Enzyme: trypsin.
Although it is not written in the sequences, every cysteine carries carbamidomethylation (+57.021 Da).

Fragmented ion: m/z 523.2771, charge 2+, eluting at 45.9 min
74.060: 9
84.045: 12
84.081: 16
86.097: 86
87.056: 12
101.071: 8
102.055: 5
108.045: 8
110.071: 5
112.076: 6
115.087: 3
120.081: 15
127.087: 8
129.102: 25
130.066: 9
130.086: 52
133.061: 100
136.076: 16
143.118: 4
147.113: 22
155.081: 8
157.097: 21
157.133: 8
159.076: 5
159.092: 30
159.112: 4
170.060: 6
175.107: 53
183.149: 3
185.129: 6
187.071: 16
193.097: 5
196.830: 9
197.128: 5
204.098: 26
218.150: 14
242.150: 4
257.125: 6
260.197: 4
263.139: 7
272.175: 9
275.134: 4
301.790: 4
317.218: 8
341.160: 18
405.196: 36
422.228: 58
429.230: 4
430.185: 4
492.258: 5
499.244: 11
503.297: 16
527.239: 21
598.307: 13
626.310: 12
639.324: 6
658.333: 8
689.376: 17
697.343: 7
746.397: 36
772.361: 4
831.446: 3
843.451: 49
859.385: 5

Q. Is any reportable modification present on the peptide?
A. No reportable modification.

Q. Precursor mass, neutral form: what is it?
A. It comes to 1044.540 Da, via (m/z − 1.00728) × 2.

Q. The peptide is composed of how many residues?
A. Number of residues: 9.

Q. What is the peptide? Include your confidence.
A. TTPGWWVAK
Estimated probability: 99%

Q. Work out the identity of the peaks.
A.
- y1, 147.113
- y2, 218.150
- y3, 317.218
- y4, 503.297
- y5, 689.376
- y6, 746.397
- y7, 843.451
- y7^2, 422.228
- y1-H2O, 129.102
- y1-NH3, 130.086
- a1, 74.060
- a2, 175.107
- PGW internal, 341.160
- GWW internal, 430.185
- PGWW internal, 527.239
- PGWWV internal, 626.310
- PGWWVA internal, 697.343
- Imm-K-NH3, 84.081
- Imm-W, 159.092

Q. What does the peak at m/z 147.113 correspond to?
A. m/z 147.113 is labelled y1, which refers to the last residue (K), charge 1+.

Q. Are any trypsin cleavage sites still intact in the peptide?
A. Zero.

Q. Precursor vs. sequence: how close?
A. Calculation gives m/z 523.2769, hence an error of +0.4 ppm.